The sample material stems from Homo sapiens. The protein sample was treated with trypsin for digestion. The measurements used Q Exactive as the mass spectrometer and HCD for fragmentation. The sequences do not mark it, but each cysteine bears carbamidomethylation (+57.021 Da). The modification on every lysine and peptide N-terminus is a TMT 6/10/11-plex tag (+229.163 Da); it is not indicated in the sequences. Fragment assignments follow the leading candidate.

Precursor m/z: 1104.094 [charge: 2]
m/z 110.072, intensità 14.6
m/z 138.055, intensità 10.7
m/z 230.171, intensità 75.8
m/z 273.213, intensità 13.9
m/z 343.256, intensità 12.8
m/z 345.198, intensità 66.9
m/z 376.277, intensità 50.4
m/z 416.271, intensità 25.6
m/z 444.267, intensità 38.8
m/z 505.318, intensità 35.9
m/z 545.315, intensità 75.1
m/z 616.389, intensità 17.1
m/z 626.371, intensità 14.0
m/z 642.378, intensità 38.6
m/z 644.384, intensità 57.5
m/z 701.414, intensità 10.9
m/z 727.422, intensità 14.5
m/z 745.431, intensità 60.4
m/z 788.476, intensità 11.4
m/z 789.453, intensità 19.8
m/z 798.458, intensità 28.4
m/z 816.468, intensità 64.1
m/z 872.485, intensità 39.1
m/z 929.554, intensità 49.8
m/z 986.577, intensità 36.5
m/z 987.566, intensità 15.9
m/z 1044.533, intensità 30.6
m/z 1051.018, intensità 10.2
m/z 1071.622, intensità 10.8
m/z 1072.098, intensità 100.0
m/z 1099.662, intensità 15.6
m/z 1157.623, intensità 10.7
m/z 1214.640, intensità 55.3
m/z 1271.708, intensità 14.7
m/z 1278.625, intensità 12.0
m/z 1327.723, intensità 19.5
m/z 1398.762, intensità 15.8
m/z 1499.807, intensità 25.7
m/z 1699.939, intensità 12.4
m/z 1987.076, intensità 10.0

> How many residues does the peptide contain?
The peptide has 16 residues.

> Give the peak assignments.
376.277 y1+ +K, 505.318 y2+ +E, 642.378 y3+ +H, 789.453 y4+ +F, 345.198 b1+ +D, 444.267 b2+ +V, 545.315 b3+ +T, 644.384 b4+ +V, 745.431 b5+ +T, 816.468 b6+ +A, 929.554 b7+ +I, 986.577 b8+ +G, 1099.662 b9+ +I, 1271.708 b11+ +GD, 872.485 y5-CH4SO+, 1044.533 y7-CH4SO+, 1157.623 y8-CH4SO+, 1214.640 y9-CH4SO+, 1327.723 y10-CH4SO+, 1398.762 y11-CH4SO+, 1499.807 y12-CH4SO+, 626.371 b4-H2O+, 727.422 b5-H2O+, 798.458 b6-H2O+, 416.271 a2+, 616.389 a4+, 788.476 a6+, 1072.098 precursor-CH4SO++, 110.072 imm. H, 230.171 intact tag

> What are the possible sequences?
DVTVTAIGIGDM[+15.9949]FHEK
ID confidence: confident
Alternatives: none found

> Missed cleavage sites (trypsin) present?
None.

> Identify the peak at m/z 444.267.
That peak, m/z 444.267, is b2+: the first 2 residues (DV), charge 1+.

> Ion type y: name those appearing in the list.
y1, y2, y3 and y4.